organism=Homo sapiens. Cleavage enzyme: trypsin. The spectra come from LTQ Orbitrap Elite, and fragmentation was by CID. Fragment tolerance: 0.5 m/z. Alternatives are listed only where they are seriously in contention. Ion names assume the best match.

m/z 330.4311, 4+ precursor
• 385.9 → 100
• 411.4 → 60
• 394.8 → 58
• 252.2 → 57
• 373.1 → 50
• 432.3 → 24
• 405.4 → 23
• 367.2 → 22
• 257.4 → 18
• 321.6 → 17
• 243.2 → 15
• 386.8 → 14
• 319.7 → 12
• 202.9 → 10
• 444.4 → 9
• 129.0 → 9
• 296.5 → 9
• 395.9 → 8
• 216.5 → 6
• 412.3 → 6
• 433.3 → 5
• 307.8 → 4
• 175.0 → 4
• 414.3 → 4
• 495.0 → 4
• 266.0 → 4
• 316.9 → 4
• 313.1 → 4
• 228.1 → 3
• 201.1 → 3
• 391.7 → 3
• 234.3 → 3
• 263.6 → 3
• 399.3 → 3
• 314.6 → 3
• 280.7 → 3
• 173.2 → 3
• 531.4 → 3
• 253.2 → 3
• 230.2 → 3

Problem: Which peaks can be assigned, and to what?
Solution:
- y7++, 394.8
- y9++ +TV, 495.0
- y10+++ +K, 373.1
- y11+++ +D, 411.4
- b2+ +SD, 202.9
- b5+ +KTV, 531.4
- y1-H2O+, 129.0
- a2+, 175.0
- y8+++ or b8+++, 296.5
- y4+ or b4+, 432.3
- y8++ or b8++, 444.4

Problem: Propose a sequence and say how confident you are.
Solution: SDKTVEVKPGMK (0.99)

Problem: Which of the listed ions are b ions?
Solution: b2 and b5.

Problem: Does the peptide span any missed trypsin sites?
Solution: The chain stayed uncut after K3, which makes 1.

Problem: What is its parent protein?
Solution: Histone acetyltransferase p300 (EP300, Q09472), residues 1329 to 1340 (shared; other genes: 1).

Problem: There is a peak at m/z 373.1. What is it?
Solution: What appears at m/z 373.1 is y10+++, namely the last 10 residues (KTVEVKPGMK), charge 3+.